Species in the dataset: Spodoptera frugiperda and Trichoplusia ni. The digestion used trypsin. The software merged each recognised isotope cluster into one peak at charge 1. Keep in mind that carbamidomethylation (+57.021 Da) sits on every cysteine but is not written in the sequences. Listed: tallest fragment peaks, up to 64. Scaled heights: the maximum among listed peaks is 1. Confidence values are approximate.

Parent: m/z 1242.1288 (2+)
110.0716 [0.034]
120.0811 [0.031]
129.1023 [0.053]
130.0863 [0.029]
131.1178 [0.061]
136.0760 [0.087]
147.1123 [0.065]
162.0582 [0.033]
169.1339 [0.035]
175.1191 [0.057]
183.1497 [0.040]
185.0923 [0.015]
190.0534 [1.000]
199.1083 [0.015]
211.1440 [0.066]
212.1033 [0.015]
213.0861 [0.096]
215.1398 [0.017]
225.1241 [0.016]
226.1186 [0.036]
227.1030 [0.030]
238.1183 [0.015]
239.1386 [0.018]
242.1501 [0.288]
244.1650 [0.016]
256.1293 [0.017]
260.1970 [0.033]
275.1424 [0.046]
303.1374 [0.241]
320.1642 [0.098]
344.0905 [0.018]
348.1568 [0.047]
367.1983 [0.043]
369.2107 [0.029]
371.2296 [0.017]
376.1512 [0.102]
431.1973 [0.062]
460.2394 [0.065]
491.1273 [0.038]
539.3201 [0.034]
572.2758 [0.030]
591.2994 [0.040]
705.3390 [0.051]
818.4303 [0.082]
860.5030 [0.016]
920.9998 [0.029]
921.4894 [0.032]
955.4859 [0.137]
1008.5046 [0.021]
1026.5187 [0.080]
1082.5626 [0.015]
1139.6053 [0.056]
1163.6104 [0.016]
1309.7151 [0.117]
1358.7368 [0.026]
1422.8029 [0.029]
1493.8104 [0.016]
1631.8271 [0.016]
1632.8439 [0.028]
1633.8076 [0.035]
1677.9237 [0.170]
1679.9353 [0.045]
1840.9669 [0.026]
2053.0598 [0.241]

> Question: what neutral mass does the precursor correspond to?
In daltons, 2482.243, from (m/z − 1.00728) × 2.

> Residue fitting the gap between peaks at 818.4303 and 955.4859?
The interval measures 137.0556 and matches histidine (H), residue mass 137.0589.

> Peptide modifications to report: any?
Yes, the peptide has acetylation on the N-terminus and oxidation on M1.

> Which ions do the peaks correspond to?
| m/z | ion |
|---|---|
| 147.1123 | y1 +K |
| 260.1970 | y2 +L |
| 591.2994 | y5 +SDE |
| 705.3390 | y6 +N |
| 818.4303 | y7 +L |
| 955.4859 | y8 +H |
| 1026.5187 | y9 +A |
| 1139.6053 | y10 +L |
| 1309.7151 | y12 +GL |
| 1422.8029 | y13 +L |
| 1493.8104 | y14 +A |
| 1677.9237 | y16 +PS |
| 1840.9669 | y17 +Y |
| 920.9998 | y17++ |
| 2053.0598 | y19 +PD |
| 190.0534 | b1 +[Acetyl]-M[Oxidation] |
| 303.1374 | b2 +I |
| 431.1973 | b3 +Q |
| 129.1023 | y1-H2O |
| 130.0863 | y1-NH3 |
| 371.2296 | y3-H2O |
| 1008.5046 | y9-H2O |
| 1082.5626 | y20-NH3++ |
| 239.1386 | b2-CH4SO |
| 367.1983 | b3-CH4SO |
| 162.0582 | a1 |
| 275.1424 | a2 |
| 185.0923 | PS internal |
| 213.0861 | PD internal |
| 226.1186 | QP internal |
| 238.1183 | PSA-H2O internal |
| 242.1501 | IQ internal |
| 256.1293 | PSA internal |
| 348.1568 | YPS internal |
| 369.2107 | PSAL internal |
| 376.1512 | PDY internal |
| 539.3201 | PSALGL internal |
| 110.0716 | imm(H) |
| 136.0760 | imm(Y) |

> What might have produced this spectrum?
[Acetyl]-M[Oxidation]IQPDYPSALGLLAHLNSDELK
Estimated confidence: confident, 99%
Other candidates: n/a

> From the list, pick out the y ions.
y1, y2, y5, y6, y7, y8, y9, y10, y12, y13, y14, y16, y17 and y19.

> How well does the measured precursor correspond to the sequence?
Error +0.7 ppm vs. calculated m/z 1242.1280.